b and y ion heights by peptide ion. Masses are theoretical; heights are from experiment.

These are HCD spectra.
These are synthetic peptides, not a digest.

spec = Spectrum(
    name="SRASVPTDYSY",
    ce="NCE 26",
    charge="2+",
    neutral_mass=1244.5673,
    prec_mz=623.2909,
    Mz=[182.081, 244.140, 269.113, 299.669, 315.178, 350.193, 402.210, 407.706, 432.177, 489.238, 501.278, 532.754, 547.203, 598.331, 648.251, 699.378, 745.304, 814.405, 844.372, 977.469, 1064.501],
    relInt=[0.585, 0.017, 0.810, 0.026, 0.010, 0.012, 0.042, 0.198, 0.102, 0.223, 1.000, 0.343, 0.016, 0.015, 0.006, 0.098, 0.310, 0.628, 0.008, 0.424, 0.210],
    ion=["y1", "b2", "y2", "b6++", "b3", "b7++", "b4", "b8++", "y3", "b9++", "b5", "b10++", "y4", "b6", "y5", "b7", "y6", "b8", "y7", "b9", "b10"]
)

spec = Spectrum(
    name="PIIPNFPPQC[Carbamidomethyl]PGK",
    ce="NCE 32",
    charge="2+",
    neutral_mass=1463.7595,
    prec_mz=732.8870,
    Mz=[147.113, 204.134, 211.144, 301.187, 324.228, 392.195, 461.218, 571.277, 627.819, 682.392, 686.329, 783.382, 930.450, 1044.493, 1141.546, 1254.630],
    relInt=[0.026, 0.018, 1.000, 0.104, 0.160, 0.022, 0.055, 0.155, 0.047, 0.017, 0.089, 0.661, 0.162, 0.064, 0.752, 0.046],
    ion=["y1", "y2", "b2", "y3", "b3", "y7++", "y4", "y10++", "y11++", "b6", "y6", "y7", "y8", "y9", "y10", "y11"]
)

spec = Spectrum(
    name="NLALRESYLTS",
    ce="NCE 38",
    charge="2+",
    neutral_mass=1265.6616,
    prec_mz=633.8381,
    Mz=[106.050, 207.098, 228.134, 299.171, 320.182, 349.203, 392.719, 412.255, 474.251, 568.357, 581.317, 697.399, 784.431, 855.421, 947.495, 968.505, 1039.542, 1060.579, 1152.626, 1161.626],
    relInt=[0.198, 1.000, 0.574, 0.271, 0.015, 0.011, 0.031, 0.035, 0.008, 0.122, 0.007, 0.075, 0.405, 0.084, 0.990, 0.151, 0.429, 0.367, 0.009, 0.013],
    ion=["y1", "y2", "b2", "b3", "y3", "b6++", "b7++", "b4", "b8++", "b5", "b10++", "b6", "b7", "y7", "b8", "y8", "y9", "b9", "y10", "b10"]
)

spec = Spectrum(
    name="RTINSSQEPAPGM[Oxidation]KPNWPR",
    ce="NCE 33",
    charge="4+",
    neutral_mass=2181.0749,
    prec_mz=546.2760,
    Mz=[175.119, 186.124, 243.145, 258.156, 272.172, 286.661, 330.177, 335.177, 366.855, 371.240, 390.534, 394.206, 399.224, 422.885, 458.251, 458.728, 472.742, 485.283, 501.253, 507.254, 542.773, 549.779, 572.315, 585.298, 591.299, 633.824, 659.347, 669.347, 698.346, 757.375, 762.375, 787.406, 797.442, 916.448, 944.477, 1001.499, 1084.538, 1098.551],
    relInt=[0.020, 0.005, 0.014, 0.017, 0.057, 0.020, 0.014, 0.007, 0.137, 0.079, 0.009, 0.011, 0.010, 0.065, 0.013, 0.060, 0.026, 0.146, 0.072, 0.011, 0.010, 1.000, 0.180, 0.124, 0.006, 0.419, 0.193, 0.295, 0.026, 0.008, 0.016, 0.243, 0.063, 0.222, 0.010, 0.033, 0.011, 0.064],
    ion=["y1", "b3++", "b4++", "b2", "y2", "b5++", "b6++", "y5++", "y9+++", "b3", "y10+++", "b7++", "y6++", "y11+++", "y3", "b8++", "y7++", "b4", "y8++", "b9++", "b10++", "y9++", "b5", "y10++", "b11++", "y11++", "b6", "y5", "y12++", "b14++", "y13++", "b7", "y6", "b8", "y7", "y8", "b10", "y9"]
)

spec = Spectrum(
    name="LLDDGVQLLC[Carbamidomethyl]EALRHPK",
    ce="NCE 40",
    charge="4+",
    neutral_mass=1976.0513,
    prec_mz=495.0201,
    Mz=[147.113, 191.116, 227.175, 244.166, 269.166, 342.202, 381.224, 457.229, 505.764, 514.251, 537.326, 562.306, 613.319, 618.848, 650.410, 682.877, 721.447, 741.378, 818.435, 850.489, 1010.520, 1123.604],
    relInt=[0.354, 0.329, 0.331, 1.000, 0.077, 0.063, 0.122, 0.121, 0.607, 0.292, 0.147, 0.548, 0.090, 0.467, 0.151, 0.131, 0.249, 0.058, 0.057, 0.233, 0.291, 0.135],
    ion=["y1", "y3++", "b2", "y2", "y4++", "b3", "y3", "b4", "y8++", "b5", "y4", "y9++", "b6", "y10++", "y5", "y11++", "y6", "b7", "y14++", "y7", "y8", "y9"]
)

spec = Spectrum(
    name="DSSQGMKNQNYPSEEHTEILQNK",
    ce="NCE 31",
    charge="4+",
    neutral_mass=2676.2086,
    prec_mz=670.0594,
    Mz=[147.113, 203.066, 261.156, 371.196, 389.214, 475.178, 475.572, 488.711, 491.769, 502.298, 529.927, 545.733, 556.291, 615.382, 620.812, 627.264, 648.641, 664.328, 691.340, 712.854, 735.020, 744.425, 754.027, 794.386, 796.713, 825.724, 845.473, 848.349, 848.357, 851.408, 972.458, 976.415, 982.532, 1036.506, 1090.458, 1111.574, 1327.649, 1424.702],
    relInt=[0.098, 0.138, 0.190, 0.057, 0.054, 0.028, 0.109, 0.027, 0.062, 0.095, 0.022, 0.047, 0.043, 0.051, 0.026, 0.055, 0.019, 0.196, 0.073, 1.000, 0.026, 0.069, 0.104, 0.158, 0.025, 0.053, 0.141, 0.043, 0.043, 0.038, 0.042, 0.033, 0.083, 0.050, 0.080, 0.042, 0.046, 0.040],
    ion=["y1", "b2", "y2", "y9+++", "y3", "b5", "y12+++", "b9++", "y8++", "y4", "y13+++", "b10++", "y9++", "y5", "y10++", "b11++", "y16+++", "y11++", "y17+++", "y12++", "y18+++", "y6", "y19+++", "y13++", "y20+++", "y21+++", "y7", "b15++", "b8", "y14++", "y16++", "b9", "y8", "y17++", "b10", "y9", "y11", "y12"]
)

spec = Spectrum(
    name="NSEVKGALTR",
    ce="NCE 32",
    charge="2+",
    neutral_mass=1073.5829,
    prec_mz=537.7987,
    Mz=[175.119, 202.082, 276.167, 323.206, 331.125, 372.740, 389.251, 430.193, 437.261, 460.288, 480.777, 517.309, 645.404, 744.473, 873.515, 960.547],
    relInt=[0.190, 0.498, 0.044, 0.055, 0.529, 0.111, 0.055, 0.072, 0.188, 0.075, 0.461, 1.000, 0.853, 0.509, 0.253, 0.078],
    ion=["y1", "b2", "y2", "y6++", "b3", "y7++", "y3", "b4", "y8++", "y4", "y9++", "y5", "y6", "y7", "y8", "y9"]
)

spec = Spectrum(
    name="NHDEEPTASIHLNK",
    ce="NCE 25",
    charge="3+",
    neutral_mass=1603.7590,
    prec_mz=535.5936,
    Mz=[147.113, 252.109, 256.153, 261.156, 312.695, 313.114, 356.211, 361.641, 367.136, 374.240, 391.730, 412.164, 447.683, 490.780, 491.199, 496.179, 511.299, 555.301, 616.271, 619.822, 624.383, 625.221, 672.813, 677.336, 711.415, 729.834, 782.452, 823.322, 883.500, 894.359, 980.552, 1094.475],
    relInt=[0.123, 0.416, 0.114, 0.162, 0.084, 0.018, 0.206, 0.107, 0.073, 0.175, 0.221, 0.226, 0.051, 0.545, 0.072, 0.131, 0.470, 0.042, 0.185, 0.053, 0.213, 1.000, 0.101, 0.358, 0.603, 0.191, 0.545, 0.128, 0.177, 0.100, 0.147, 0.037],
    ion=["y1", "b2", "y4++", "y2", "y5++", "b5++", "y6++", "b6++", "b3", "y3", "y7++", "b7++", "b8++", "y9++", "b9++", "b4", "y4", "y10++", "b11++", "y11++", "y5", "b5", "b12++", "y12++", "y6", "b13++", "y7", "b7", "y8", "b8", "y9", "b10"]
)

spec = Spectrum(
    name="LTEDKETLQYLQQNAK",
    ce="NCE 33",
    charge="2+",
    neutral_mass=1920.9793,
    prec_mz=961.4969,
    Mz=[147.113, 215.139, 218.150, 332.193, 344.182, 459.209, 460.251, 529.772, 587.304, 588.310, 611.304, 667.846, 701.394, 716.346, 731.875, 732.396, 789.910, 795.904, 817.394, 852.926, 854.431, 864.457, 888.444, 904.955, 930.478, 992.516, 1058.536, 1105.600, 1206.648, 1221.600, 1334.684, 1335.690, 1462.742, 1463.785, 1578.812, 1590.801, 1704.844, 1707.855],
    relInt=[0.227, 0.378, 0.334, 0.611, 0.096, 0.350, 0.593, 0.044, 0.324, 0.746, 0.080, 0.041, 0.724, 0.762, 0.027, 0.470, 0.326, 0.042, 0.366, 0.030, 0.270, 1.000, 0.095, 0.256, 0.359, 0.763, 0.313, 0.579, 0.942, 0.226, 0.208, 0.838, 0.109, 0.185, 0.102, 0.047, 0.030, 0.094],
    ion=["y1", "b2", "y2", "y3", "b3", "b4", "y4", "b9++", "b5", "y5", "b10++", "b11++", "y6", "b6", "b12++", "y12++", "y13++", "b13++", "b7", "b14++", "y14++", "y7", "b15++", "y15++", "b8", "y8", "b9", "y9", "y10", "b10", "b11", "y11", "b12", "y12", "y13", "b13", "b14", "y14"]
)

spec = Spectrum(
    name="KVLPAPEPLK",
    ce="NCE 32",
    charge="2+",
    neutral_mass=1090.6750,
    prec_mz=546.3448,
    Mz=[147.113, 228.171, 260.197, 292.176, 303.702, 341.255, 357.250, 368.224, 376.221, 416.750, 432.763, 438.307, 486.292, 509.345, 583.345, 654.382, 735.440, 751.435, 832.493, 864.519, 945.577, 963.587],
    relInt=[0.069, 0.077, 0.019, 0.003, 0.003, 0.208, 0.284, 0.005, 0.111, 0.003, 0.062, 0.004, 0.010, 0.023, 0.348, 0.084, 0.088, 1.000, 0.009, 0.450, 0.028, 0.157],
    ion=["y1", "b2", "y2", "y5++", "b6++", "b3", "y3", "b7++", "y7++", "b8++", "y8++", "b4", "y4", "b5", "y5", "y6", "b7", "y7", "b8", "y8", "b9", "y9"]
)

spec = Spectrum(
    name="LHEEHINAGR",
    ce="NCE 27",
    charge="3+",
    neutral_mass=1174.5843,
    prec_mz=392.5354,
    Mz=[175.119, 232.140, 251.150, 265.656, 303.178, 323.651, 334.185, 380.193, 398.707, 417.220, 437.214, 463.228, 472.733, 509.235, 530.305, 531.757, 646.294, 667.363, 796.406, 925.449],
    relInt=[0.051, 0.060, 0.289, 0.075, 0.215, 0.204, 0.263, 0.091, 0.064, 1.000, 0.035, 0.344, 0.011, 0.108, 0.343, 0.515, 0.260, 0.088, 0.088, 0.044],
    ion=["y1", "y2", "b2", "y5++", "y3", "b5++", "y6++", "b3", "y7++", "y4", "b7++", "y8++", "b8++", "b4", "y5", "y9++", "b5", "y6", "y7", "y8"]
)

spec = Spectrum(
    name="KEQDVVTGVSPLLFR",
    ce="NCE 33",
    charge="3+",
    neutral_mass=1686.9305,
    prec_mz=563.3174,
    Mz=[175.119, 218.139, 258.145, 274.681, 300.653, 322.187, 323.208, 350.187, 366.724, 386.203, 400.711, 429.222, 435.271, 501.230, 522.272, 548.355, 600.299, 645.408, 699.367, 732.440, 780.425, 800.415, 831.509, 857.436, 888.530, 956.505, 989.578, 1043.537],
    relInt=[0.328, 0.023, 0.081, 0.016, 0.026, 0.118, 0.526, 0.030, 0.182, 0.039, 0.065, 0.022, 0.275, 0.148, 0.071, 0.252, 0.398, 1.000, 0.242, 0.688, 0.059, 0.066, 0.096, 0.352, 0.190, 0.086, 0.154, 0.031],
    ion=["y1", "y3++", "b2", "y4++", "b5++", "y2", "y5++", "b6++", "y6++", "b3", "b7++", "b8++", "y3", "b4", "b10++", "y4", "b5", "y5", "b6", "y6", "y14++", "b7", "y7", "b8", "y8", "b9", "y9", "b10"]
)

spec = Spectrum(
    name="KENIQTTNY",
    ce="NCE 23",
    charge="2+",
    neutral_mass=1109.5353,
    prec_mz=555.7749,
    Mz=[182.081, 258.145, 296.124, 307.169, 357.693, 372.188, 397.172, 408.217, 465.238, 485.272, 498.219, 613.330, 626.278, 714.378, 739.362, 815.426, 853.405, 929.469],
    relInt=[0.752, 0.039, 0.838, 0.058, 0.086, 0.078, 0.208, 0.034, 0.110, 0.547, 0.371, 0.671, 0.309, 0.435, 0.032, 0.825, 0.021, 1.000],
    ion=["y1", "b2", "y2", "b5++", "b6++", "b3", "y3", "b7++", "b8++", "b4", "y4", "b5", "y5", "b6", "y6", "b7", "y7", "b8"]
)

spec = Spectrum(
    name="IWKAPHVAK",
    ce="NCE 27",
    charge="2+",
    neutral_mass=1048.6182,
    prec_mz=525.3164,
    Mz=[147.113, 218.150, 300.171, 317.218, 375.735, 416.745, 428.266, 452.264, 454.277, 468.774, 499.303, 551.330, 622.367, 733.414, 750.462, 832.483, 903.520, 936.541],
    relInt=[0.100, 0.103, 0.529, 0.047, 0.188, 0.028, 0.035, 0.044, 0.039, 0.606, 0.126, 0.356, 0.493, 0.033, 1.000, 0.058, 0.034, 0.099],
    ion=["y1", "y2", "b2", "y3", "y7++", "b7++", "b3", "b8++", "y4", "y8++", "b4", "y5", "y6", "b6", "y7", "b7", "b8", "y8"]
)